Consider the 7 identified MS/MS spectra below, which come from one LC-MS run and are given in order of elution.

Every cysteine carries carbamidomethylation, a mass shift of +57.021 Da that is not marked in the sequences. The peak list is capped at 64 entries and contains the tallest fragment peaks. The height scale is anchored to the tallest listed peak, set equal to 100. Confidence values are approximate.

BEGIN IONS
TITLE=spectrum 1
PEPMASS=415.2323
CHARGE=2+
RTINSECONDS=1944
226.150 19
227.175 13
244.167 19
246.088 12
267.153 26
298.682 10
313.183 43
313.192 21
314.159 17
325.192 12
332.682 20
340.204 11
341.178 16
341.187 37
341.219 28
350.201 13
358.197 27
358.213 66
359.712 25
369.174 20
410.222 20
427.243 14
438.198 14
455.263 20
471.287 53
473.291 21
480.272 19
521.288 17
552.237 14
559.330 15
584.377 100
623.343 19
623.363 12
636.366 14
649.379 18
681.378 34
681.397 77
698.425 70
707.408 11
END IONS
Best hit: MNLINPK 99%
Elemental formula: C36H64N10O10S
Monoisotopic mass: 828.4528 Da
Residues the ladder does not order: P6-K7
What each peak is: y(2) (244.167) | y(3) (358.213) | y(4) (471.287) | y(5) (584.377) | y(6) (698.425) | b(2) (246.088) | y(3)-NH3 (341.178) | y(6)-NH3 (681.397) | internal LI (227.175) | internal NLI (341.219) | internal NLIN (455.263)

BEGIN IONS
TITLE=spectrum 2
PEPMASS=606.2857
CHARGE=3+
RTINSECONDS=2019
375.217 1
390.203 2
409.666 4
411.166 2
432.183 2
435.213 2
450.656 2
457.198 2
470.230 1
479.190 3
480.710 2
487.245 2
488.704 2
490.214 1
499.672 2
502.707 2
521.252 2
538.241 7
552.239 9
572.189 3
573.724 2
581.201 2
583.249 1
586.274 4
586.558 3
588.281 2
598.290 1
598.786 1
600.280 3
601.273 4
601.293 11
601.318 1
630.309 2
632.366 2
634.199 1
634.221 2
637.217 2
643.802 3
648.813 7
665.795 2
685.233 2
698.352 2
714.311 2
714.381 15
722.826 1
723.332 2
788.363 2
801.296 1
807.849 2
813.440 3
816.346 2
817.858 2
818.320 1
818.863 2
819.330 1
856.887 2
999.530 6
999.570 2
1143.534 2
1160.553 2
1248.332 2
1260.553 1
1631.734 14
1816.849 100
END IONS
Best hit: GKGYDHCWVLNNPEK 99%
Elemental formula: C80H117N23O24S
Monoisotopic mass: 1815.8363 Da
Residues the ladder does not order: G1-K2, G3-D5, H6-C7, P13-K15
What each peak is: y(4) (487.245) | y(5) (601.293) | y(6) (714.381) | y(7) (813.440) | y(8) (999.530) | y(10)^2 (648.813) | y(13) (1631.734) | b(7) (818.320) | b(7)^2 (409.666) | b(8)^2 (502.707) | b(9)^2 (552.239) | b(11)^2 (665.795) | b(12)^2 (722.826) | y(4)-NH3 (470.230) | y(13)-NH3^2 (807.849) | b(7)-NH3 (801.296) | b(12)-NH3^2 (714.311) | precursor-H2O^3 (600.280) | precursor (1816.849)

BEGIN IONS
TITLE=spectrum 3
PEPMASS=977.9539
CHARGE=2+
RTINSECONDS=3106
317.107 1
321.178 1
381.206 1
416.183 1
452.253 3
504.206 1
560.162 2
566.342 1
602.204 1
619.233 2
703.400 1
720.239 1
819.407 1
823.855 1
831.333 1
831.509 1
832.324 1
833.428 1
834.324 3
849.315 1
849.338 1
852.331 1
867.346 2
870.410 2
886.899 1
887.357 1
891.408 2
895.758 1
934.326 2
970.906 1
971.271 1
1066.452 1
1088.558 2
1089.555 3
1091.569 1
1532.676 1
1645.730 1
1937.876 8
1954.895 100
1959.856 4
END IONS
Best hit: SQSSNDTFPTGMHIAAYK 90%
Elemental formula: C84H127N23O29S
Monoisotopic mass: 1953.8891 Da
Residues the ladder does not order: S1-Q2, S3-N5, T7-F8, P9-G11, M12-I14, Y17-K18
What each peak is: y(4) (452.253) | y(7) (833.428) | y(10) (1088.558) | y(16)^2 (870.410) | b(5) (504.206) | b(6) (619.233) | b(8) (867.346) | b(16) (1645.730) | b(6)-NH3 (602.204) | b(8)-H2O (849.338) | precursor (1954.895) | y(10) iso1 (1089.555)

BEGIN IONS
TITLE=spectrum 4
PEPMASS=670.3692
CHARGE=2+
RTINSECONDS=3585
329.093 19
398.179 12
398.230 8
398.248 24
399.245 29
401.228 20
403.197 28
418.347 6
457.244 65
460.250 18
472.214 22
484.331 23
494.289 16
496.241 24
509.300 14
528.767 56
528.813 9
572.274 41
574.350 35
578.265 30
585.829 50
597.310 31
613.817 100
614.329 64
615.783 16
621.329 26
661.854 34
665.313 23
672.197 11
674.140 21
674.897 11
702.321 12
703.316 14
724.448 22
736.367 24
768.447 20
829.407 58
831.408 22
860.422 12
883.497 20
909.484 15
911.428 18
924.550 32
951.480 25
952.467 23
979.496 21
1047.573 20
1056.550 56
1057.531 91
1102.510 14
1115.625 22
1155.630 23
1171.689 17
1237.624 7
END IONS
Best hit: LGLNIKEDYFK 99%
Elemental formula: C63H98N14O18
Monoisotopic mass: 1338.7184 Da
Residues the ladder does not order: G2-L3, N4-I5, K6-E7, Y9-F10
What each peak is: y(3) (457.244) | y(4) (572.274) | y(6) (829.407) | y(8) (1056.550) | y(8)^2 (528.767) | y(10)^2 (613.817) | b(7) (768.447) | b(8) (883.497) | b(10)^2 (597.310) | b(5)-NH3 (494.289) | precursor-NH3^2 (661.854)

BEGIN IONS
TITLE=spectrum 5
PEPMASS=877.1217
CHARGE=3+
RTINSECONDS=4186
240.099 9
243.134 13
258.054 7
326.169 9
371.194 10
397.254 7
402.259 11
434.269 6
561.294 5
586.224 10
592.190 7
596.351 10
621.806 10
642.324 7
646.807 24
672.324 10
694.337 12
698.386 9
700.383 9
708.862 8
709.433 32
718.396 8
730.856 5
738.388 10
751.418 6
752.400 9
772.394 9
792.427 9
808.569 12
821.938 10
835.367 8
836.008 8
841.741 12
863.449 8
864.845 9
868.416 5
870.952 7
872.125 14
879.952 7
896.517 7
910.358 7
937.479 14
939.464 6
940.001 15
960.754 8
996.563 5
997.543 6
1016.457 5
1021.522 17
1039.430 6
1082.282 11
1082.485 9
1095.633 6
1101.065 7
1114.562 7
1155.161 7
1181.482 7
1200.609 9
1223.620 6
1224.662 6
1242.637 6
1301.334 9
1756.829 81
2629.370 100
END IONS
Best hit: KTLSASYPNTDNLEVTWLHGAIAK 90%
Elemental formula: C118H185N31O37
Monoisotopic mass: 2628.3548 Da
Residues the ladder does not order: K1-T2, L3-S6, P8-N12, T16-W17, H19-G20, A21-K24
What each peak is: y(6) (596.351) | y(7) (709.433) | y(9) (996.563) | y(10) (1095.633) | y(11) (1224.662) | y(17)^2 (940.001) | y(18)^2 (1021.522) | y(22)^2 (1200.609) | b(12)^2 (646.807) | b(20)^2 (1114.562) | y(23)-NH3^2 (1242.637) | b(13)-H2O^2 (694.337) | precursor (2629.370)

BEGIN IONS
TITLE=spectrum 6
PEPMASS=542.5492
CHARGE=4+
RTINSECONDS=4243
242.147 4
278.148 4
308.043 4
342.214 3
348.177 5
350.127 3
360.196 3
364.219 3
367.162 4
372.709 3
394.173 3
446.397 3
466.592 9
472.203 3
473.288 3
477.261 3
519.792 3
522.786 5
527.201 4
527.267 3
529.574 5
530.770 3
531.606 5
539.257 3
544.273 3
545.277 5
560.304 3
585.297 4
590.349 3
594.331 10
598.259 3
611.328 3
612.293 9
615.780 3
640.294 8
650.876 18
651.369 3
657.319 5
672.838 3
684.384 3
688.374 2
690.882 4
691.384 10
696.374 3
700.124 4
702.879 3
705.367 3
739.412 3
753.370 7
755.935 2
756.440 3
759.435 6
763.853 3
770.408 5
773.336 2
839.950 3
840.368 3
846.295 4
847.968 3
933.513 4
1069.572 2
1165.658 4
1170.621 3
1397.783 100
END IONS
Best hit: GKDLENLPITRIEQSLQGR 90%
Elemental formula: C92H159N29O31
Monoisotopic mass: 2166.1757 Da
Residues the ladder does not order: G1-N6, T10-E13, Q17-R19
What each peak is: y(3) (360.196) | y(4) (473.288) | y(5) (560.304) | y(6) (688.374) | y(10)^2 (594.331) | y(11)^2 (650.876) | y(12) (1397.783) | y(12)^3 (466.592) | y(13)^2 (755.935) | b(6) (657.319) | b(7) (770.408) | b(15)^2 (847.968) | y(9)-NH3 (1069.572) | y(10)-NH3 (1170.621) | y(12)-NH3^2 (690.882) | b(6)-NH3 (640.294) | b(7)-NH3 (753.370) | internal DLEN (472.203) | y(13)^2 iso1 (756.440)

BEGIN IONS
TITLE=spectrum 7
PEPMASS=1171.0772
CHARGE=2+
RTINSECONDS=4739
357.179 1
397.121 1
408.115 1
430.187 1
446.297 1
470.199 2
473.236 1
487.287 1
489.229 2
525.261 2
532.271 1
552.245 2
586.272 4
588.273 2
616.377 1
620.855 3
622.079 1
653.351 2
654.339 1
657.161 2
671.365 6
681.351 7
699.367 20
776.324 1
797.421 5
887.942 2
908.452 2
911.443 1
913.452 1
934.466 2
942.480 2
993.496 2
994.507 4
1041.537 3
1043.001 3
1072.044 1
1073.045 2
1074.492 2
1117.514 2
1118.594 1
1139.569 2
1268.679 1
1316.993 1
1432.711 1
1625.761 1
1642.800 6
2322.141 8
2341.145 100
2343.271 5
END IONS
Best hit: EAGVTAGLPDYINGWGFM[+15.9949]VVTK 90%
Elemental formula: C107H161N25O32S
Monoisotopic mass: 2340.1460 Da
Residues the ladder does not order: E1-V4, A6-G7, P9-D10, I12-W15, G16-M18, V19-K22
What each peak is: y(4) (446.297) | y(7) (797.421) | y(14) (1642.800) | y(17)^2 (942.480) | b(4) (357.179) | b(7) (586.272) | b(8) (699.367) | b(10) (911.443) | b(11) (1074.492) | y(14)-NH3 (1625.761) | b(8)-H2O (681.351) | precursor (2341.145)

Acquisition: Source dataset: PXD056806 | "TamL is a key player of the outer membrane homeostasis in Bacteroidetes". Sample origin: Flavobacterium johnsoniae. The sample: medium: CYE medium. Protease used: trypsin. Spectra were acquired on timsTOF Pro.